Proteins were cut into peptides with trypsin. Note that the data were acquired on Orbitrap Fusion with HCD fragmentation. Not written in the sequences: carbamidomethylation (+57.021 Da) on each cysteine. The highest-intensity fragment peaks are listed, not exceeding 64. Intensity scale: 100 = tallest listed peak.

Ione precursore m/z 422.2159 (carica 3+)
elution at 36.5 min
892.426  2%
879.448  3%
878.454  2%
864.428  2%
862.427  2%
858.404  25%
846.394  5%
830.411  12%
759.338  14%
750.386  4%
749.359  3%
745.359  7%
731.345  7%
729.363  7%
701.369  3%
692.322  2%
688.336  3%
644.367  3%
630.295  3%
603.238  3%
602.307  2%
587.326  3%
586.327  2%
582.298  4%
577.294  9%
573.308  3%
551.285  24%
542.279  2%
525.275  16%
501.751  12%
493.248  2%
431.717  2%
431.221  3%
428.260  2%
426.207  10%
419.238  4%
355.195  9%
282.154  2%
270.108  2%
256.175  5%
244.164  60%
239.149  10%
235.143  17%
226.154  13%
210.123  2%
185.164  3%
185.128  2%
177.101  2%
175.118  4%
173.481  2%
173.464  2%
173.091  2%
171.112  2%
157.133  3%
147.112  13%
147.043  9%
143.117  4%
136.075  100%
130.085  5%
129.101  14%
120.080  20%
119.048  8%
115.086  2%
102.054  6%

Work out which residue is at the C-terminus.
The residue is lysine (K).

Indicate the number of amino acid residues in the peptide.
The peptide is 11 residues long.

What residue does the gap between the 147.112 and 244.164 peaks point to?
Observed 97.052, residue mass 97.053, matched to proline (P).

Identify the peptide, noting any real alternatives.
{"YVRPGN(deam)GFEPK": 0.99}

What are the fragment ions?
imm Y (136.075), y2 (244.164), y10^2 (551.285), imm F (120.080), a2 (235.143), y1-18 (129.101), y2-18 (226.154), y1 (147.112), y9^2 (501.751), int(RPGN(deam)) (426.207), y3-18 (355.195), y5 (577.294), b7 (745.359), imm E (102.054), int(VR) (256.175), y8 (846.394), y1-17 (130.085), b3 (419.238), b5 (573.308), int(PGN(deam)GFE) (603.238), b6 (688.336), b8 (892.426), y10-18^2 (542.279), a8 (864.428), int(PGN(deam)) (270.108), b3^2 (210.123), y6 (692.322)